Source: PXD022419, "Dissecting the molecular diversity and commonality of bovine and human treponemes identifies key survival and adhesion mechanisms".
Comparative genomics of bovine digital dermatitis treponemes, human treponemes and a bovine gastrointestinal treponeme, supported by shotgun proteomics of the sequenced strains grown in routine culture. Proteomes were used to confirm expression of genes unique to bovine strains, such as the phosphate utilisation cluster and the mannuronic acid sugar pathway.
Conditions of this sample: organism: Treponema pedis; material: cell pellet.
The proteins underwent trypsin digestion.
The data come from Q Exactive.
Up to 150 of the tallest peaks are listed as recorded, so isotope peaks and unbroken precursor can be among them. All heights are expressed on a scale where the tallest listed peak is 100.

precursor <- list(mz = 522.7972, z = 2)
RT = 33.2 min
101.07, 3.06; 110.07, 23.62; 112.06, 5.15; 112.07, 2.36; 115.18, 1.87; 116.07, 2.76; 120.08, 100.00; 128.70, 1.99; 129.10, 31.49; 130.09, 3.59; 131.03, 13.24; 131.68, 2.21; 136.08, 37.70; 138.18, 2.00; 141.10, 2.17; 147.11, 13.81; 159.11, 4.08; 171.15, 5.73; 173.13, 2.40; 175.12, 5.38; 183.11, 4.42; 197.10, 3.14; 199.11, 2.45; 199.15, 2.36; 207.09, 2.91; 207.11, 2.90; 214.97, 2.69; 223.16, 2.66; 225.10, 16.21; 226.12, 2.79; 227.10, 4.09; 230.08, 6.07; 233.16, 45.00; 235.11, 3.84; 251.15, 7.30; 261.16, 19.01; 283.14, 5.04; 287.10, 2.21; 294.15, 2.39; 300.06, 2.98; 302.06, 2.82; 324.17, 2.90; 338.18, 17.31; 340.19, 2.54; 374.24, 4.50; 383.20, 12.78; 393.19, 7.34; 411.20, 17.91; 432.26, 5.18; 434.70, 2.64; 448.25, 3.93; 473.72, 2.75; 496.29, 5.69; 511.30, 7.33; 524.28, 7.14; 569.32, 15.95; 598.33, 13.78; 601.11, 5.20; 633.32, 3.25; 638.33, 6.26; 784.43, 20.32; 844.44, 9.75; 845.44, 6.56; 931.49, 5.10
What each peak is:
147.11,y1
374.24,y3
511.30,y4
598.33,y5
931.49,y8
261.16,b2
784.43,b7
129.10,y1-H2O
130.09,y1-NH3
233.16,a2
197.10,int(SH-CO)
207.09,int(SH-H2O)
207.11,int(FS-CO)
223.16,int(HL-CO)
225.10,int(SH)
235.11,int(FS)
251.15,int(HL)
324.17,int(VSH)
338.18,int(SHL)
411.20,int(SVSH)
110.07,imm(H)
120.08,imm(F)
Leading candidate: LFSVSHLNK (almost certain, 99%)
Modifications: none
Calculated monoisotopic mass: 1043.5764 Da
Mass error: +3.3 ppm
Bond coverage: 7 of 8
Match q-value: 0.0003
Protein match: Glutamate--tRNA ligase (gltX, S5ZYS3)
Location: 300-308